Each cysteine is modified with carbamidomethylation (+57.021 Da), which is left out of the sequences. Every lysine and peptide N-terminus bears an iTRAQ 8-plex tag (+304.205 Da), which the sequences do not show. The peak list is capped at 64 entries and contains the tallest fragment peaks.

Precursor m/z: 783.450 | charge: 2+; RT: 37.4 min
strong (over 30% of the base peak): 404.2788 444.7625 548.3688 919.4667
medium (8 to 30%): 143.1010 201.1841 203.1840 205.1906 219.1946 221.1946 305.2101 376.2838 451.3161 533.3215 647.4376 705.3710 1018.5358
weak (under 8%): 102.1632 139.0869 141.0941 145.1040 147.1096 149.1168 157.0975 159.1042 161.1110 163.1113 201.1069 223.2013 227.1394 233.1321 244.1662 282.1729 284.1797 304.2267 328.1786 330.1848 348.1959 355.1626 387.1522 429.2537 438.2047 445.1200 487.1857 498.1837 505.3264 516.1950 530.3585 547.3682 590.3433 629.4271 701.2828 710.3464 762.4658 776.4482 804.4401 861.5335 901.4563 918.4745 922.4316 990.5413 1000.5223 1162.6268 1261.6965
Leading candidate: VEGDVDVPK
Assignment confidence: confident, 99%
PTMs: only the fixed ones
Intensity explained: 49%
Precursor neutral mass: 1564.885 Da
Residues whose order the peaks leave open: none
Ions assigned: cleaved tag = 305.2101; a1 = 376.2838; internal GDVD = 387.1522; b1 = 404.2788; y1 = 451.3161; a2 = 505.3264; y2-H2O = 530.3585; b2 = 533.3215; y2 = 548.3688; b3 = 590.3433; y3-H2O = 629.4271; y3 = 647.4376; b4 = 705.3710; y4 = 762.4658; a5 = 776.4482; b5 = 804.4401; y5 = 861.5335; b6-H2O = 901.4563; b6 = 919.4667; a7 = 990.5413; b7-H2O = 1000.5223; b7 = 1018.5358; y8 = 1162.6268

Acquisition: Species of origin: Rattus rattus. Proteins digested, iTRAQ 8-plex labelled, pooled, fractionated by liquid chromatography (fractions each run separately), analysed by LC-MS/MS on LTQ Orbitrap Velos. enzyme=trypsin. Instrument used: LTQ Orbitrap Velos. Fragmentation used: HCD.